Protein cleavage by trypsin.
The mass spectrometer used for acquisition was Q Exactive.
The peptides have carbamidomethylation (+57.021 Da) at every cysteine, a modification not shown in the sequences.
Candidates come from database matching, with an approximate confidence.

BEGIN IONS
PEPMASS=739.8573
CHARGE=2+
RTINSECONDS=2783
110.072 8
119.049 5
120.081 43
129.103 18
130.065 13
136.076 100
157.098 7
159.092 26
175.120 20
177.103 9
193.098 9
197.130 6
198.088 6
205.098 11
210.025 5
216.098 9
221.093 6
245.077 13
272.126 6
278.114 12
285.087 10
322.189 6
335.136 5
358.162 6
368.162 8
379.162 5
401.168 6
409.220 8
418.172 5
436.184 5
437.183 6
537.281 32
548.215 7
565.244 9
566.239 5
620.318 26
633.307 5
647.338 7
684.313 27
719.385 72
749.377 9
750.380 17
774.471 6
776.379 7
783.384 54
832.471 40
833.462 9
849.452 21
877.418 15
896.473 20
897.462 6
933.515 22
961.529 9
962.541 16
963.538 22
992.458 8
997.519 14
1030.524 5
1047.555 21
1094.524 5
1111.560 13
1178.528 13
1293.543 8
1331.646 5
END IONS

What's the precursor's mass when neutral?
The value is 1477.700 Da, the product of (m/z − 1.00728) and 2.

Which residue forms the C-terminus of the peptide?
Arginine, symbol R.

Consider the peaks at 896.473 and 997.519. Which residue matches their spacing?
Between the peaks lies a gap of 101.046, matching threonine (T), for which the residue mass is 101.048.

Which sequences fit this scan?
1. FGYNTIVM(+15.99)GASFR (firm, 99%)

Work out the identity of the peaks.
Imm-F 120.081, Imm-Y 136.076, y1 175.120, a2 177.103, internal GY-28 193.098, internal NT-18 198.088, b2 205.098, internal NT 216.098, internal GY 221.093, internal YN 278.114, y2 322.189, internal GYN 335.136, b3 368.162, internal YNT 379.162, y3 409.220, internal GYNT 436.184, y5 537.281, b5-18 565.244, y6-64 620.318, y6 684.313, y7-64 719.385, y7 783.384, y8-64 832.471, y8 896.473, y9-64 933.515, y9 997.519, y10-17 1094.524, y10 1111.560, y12 1331.646

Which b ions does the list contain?
b2 and b3.

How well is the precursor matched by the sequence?
We calculate m/z 739.8585, so the error is -1.6 ppm.

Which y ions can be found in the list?
y1, y2, y3, y5, y6, y7, y8, y9, y10 and y12.